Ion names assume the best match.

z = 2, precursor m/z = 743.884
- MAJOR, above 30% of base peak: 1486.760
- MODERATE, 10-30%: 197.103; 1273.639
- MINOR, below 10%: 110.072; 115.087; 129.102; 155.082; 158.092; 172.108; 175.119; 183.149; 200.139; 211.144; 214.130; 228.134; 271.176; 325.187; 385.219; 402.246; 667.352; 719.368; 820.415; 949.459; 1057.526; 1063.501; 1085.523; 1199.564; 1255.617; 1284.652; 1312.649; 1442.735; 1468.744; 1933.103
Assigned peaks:
158.092: y1-NH3
175.119: y1
197.103: b2-NH3
214.130: b2
271.176: y2-NH3
325.187: int. PIN
385.219: y3-NH3
402.246: y3
667.352: b6
719.368: y6
820.415: y7
949.459: y8
1057.526: a10
1063.501: y9
1085.523: b10
1199.564: b11
1255.617: y11-H2O
1273.639: y11
1284.652: a12
1312.649: b12
1486.760: precursor
Match: GRPINETSTENLR
Conf.: 99%
Chemical formula: C60H103N21O23
Theoretical neutral mass: 1485.7536 Da
Intensity explained: 87%
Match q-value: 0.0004
Observed mass: 1485.753 Da
Order not fixed by the main ion series: G1-R2, P3-I4, S8-E10

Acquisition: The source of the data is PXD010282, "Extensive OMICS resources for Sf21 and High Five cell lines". Species in the dataset: Spodoptera frugiperda and Trichoplusia ni. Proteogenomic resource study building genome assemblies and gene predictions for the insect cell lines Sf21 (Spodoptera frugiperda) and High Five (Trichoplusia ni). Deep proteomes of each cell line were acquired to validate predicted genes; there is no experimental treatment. Sample conditions: strain: Sf21; material: cells; extract: tryptic peptides, high pH reversed-phase prefractionated; method: MaxQuant Andromeda peak list, HCD FTMS. For digestion, trypsin was used. Where isotope peaks gave a fragment's charge, it was converted to its singly charged m/z.